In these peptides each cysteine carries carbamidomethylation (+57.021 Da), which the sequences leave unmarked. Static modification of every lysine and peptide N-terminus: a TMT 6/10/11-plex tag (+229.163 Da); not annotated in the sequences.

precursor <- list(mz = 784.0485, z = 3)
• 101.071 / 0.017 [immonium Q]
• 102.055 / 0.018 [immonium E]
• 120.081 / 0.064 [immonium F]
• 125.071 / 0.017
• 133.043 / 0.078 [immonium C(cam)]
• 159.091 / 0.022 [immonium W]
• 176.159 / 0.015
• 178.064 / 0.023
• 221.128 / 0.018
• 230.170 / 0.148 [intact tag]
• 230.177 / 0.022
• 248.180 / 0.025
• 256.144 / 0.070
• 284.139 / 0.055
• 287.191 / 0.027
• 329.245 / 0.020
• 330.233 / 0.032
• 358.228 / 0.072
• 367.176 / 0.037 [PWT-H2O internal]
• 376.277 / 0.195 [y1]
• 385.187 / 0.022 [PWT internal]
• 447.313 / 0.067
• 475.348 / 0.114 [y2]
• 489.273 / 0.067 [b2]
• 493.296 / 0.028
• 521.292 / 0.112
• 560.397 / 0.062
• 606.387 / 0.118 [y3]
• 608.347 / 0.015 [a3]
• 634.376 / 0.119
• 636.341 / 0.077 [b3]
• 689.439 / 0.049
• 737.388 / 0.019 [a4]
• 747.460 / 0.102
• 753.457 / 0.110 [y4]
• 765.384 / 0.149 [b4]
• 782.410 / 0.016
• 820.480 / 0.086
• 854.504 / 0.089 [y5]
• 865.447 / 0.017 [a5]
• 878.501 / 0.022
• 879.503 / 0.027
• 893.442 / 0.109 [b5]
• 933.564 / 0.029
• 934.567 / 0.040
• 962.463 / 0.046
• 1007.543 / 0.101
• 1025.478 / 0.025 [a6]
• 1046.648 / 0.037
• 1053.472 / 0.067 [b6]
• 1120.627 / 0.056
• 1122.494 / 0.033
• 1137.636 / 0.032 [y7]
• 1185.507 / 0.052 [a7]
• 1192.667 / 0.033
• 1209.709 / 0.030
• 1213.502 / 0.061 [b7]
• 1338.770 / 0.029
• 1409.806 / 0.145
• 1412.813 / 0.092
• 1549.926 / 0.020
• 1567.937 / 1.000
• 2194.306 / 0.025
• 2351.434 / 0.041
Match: VCFEQCCPWTFMVK
Chance of being right: 99%
Other possibilities: -
Molecular formula: C100[13C]8H162N22[15N]2O26S4
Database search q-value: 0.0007
Protein match: Insulin growth factor-like family member 1 (IGFL1, Q6UW32)
Position in protein: 76-89

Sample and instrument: The biological source of the sample is Homo sapiens. The digest was prepared with trypsin. Measurements were performed with Q Exactive HF-X as the instrument. Where isotope peaks gave a fragment's charge, it was converted to its singly charged m/z.